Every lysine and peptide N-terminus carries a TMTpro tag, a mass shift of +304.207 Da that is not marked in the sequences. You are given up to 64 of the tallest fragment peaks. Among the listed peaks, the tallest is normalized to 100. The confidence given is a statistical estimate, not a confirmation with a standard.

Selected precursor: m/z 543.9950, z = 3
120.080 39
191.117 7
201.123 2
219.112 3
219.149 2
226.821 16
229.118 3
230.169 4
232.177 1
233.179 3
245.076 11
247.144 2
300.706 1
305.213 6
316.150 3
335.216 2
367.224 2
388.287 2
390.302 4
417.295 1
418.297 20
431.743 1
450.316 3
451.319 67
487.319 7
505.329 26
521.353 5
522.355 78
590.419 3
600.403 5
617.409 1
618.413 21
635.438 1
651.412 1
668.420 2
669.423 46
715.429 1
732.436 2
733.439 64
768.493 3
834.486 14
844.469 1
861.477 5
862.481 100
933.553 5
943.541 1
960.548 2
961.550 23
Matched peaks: 451.319 is y1, 522.355 is y2, 669.423 is y3, 335.216 is y3^2, 768.493 is y4, 418.297 is b1, 505.329 is b2, 618.413 is b3, 733.439 is b4, 862.481 is b5, 961.550 is b6, 651.412 is y3-H2O, 487.319 is b2-H2O, 600.403 is b3-H2O, 715.429 is b4-H2O, 844.469 is b5-H2O, 943.541 is b6-H2O, 390.302 is a1, 590.419 is a3, 834.486 is a5, 933.553 is a6, 191.117 is FA-CO internal, 201.123 is SL internal, 219.112 is FA internal, 219.149 is VF-CO internal, 229.118 is LD internal, 245.076 is DE internal, 247.144 is VF internal, 316.150 is SLD internal, 120.080 is immonium F, 305.213 is intact tag
Sequences that fit:
* LSLDEVFAK (prob. 99%)
Modifications: only the fixed ones | Molecular formula: C63[13C]14H126N12[15N]4O21 | Theoretical neutral mass: 1628.9635 Da | Matched intensity: 91% | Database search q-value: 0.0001 | Precursor neutral mass: 1628.963 Da | Order not shown by the fragments: none

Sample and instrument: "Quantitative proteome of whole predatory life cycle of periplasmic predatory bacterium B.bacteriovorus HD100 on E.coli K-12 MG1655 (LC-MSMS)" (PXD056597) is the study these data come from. The sample material stems from Bdellovibrio bacteriovorus HD100. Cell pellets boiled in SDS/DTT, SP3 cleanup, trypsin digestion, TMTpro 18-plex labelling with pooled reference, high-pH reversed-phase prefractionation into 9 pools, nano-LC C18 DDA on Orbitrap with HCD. The sample: strain: HD100 and K-12 MG1655; material: cell pellet; genotype: wild type; medium: Ca/HEPES buffer. Protein digestion was performed with trypsin. What were the spectra measured on? Orbitrap Fusion Lumos.